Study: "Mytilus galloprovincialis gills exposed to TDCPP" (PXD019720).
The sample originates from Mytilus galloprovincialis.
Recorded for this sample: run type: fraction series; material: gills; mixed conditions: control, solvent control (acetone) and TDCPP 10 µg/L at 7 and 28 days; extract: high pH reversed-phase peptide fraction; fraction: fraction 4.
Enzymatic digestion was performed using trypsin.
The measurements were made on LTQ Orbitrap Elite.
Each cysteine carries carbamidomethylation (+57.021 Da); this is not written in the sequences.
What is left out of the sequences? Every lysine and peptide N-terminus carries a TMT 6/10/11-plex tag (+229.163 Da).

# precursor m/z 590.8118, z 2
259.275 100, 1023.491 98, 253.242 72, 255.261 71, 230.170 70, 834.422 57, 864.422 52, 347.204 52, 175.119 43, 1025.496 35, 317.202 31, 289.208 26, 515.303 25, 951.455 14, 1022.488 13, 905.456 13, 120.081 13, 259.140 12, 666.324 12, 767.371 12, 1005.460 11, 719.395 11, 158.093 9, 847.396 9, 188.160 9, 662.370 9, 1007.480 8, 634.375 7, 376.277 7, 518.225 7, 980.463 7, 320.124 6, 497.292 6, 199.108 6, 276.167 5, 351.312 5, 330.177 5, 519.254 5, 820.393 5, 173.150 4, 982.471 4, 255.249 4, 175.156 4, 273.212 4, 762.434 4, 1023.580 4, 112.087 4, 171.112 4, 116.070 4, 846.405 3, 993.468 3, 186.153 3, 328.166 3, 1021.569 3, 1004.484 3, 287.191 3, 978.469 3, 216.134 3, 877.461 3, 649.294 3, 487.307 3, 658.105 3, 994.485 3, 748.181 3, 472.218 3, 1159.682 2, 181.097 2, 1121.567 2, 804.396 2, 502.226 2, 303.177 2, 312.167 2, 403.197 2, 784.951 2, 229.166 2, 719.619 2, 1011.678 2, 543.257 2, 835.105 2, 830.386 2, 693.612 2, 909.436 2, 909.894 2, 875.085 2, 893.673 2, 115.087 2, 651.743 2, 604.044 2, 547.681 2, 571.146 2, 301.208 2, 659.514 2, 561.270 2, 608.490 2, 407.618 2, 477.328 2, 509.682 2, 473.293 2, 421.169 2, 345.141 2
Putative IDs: {"SPTFGDATR": 0.99}
PTMs: only the fixed ones
Formula: C48[13C]4H82N13[15N]O17
Calculated mass: 1179.6087 Da
Cleavages seen: 8 of 8
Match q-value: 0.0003
Matched peaks: imm(R-NH3) (112.087), imm(F) (120.081), y1-NH3 (158.093), y1 (175.119), intact tag (230.170), y2-NH3 (259.140), y2 (276.167), a1 (289.208), b1 (317.202), FGD internal (320.124), y3-NH3 (330.177), GDAT internal (345.141), y3 (347.204), PTFG internal (403.197), TFGD internal (421.169), a3 (487.307), b3-H2O (497.292), y5-NH3 (502.226), b3 (515.303), PTFGD internal (518.225), y5 (519.254), a4 (634.375), y6-NH3 (649.294), b4 (662.370), y6 (666.324), b5 (719.395), y7 (767.371), b6 (834.422), y8-H2O (846.405), y8-NH3 (847.396), y8 (864.422), a7 (877.461), b7 (905.456)